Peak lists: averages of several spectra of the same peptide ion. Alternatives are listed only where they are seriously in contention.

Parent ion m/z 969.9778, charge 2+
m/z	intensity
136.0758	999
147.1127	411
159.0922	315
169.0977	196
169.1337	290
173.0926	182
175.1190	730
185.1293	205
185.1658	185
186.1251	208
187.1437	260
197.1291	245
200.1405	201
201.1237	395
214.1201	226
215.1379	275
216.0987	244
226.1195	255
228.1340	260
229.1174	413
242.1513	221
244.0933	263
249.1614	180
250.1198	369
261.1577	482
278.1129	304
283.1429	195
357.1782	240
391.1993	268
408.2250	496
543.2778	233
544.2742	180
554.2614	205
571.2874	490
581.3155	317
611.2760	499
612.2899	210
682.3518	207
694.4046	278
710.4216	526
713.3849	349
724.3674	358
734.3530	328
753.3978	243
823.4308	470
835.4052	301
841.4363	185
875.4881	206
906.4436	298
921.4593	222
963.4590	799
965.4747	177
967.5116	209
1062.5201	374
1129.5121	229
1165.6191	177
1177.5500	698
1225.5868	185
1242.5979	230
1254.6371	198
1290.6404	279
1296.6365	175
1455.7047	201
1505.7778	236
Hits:
1) DLVK(+43.99)YVDVGATYYFNK	0.99
Elemental formula: C91H131N19O28
Cleavages seen: 11 of 15
Organism: Escherichia coli
Stretches of unproven order: D1-L2, V3-V6
Annotated peaks: 147.11: y1, 261.16: y2, 408.23: y3, 571.29: y4, 734.35: y5, 835.41: y6, 906.44: y7, 963.46: y8, 1062.52: y9, 1177.55: y10, 229.12: b2, 391.20: y3-NH3, 554.26: y4-NH3, 544.27: b10-NH3²⁺, 201.12: a2, 228.13: int. VGA, 136.08: immonium Y

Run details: Species of origin: Escherichia coli. Fragmentation by HCD.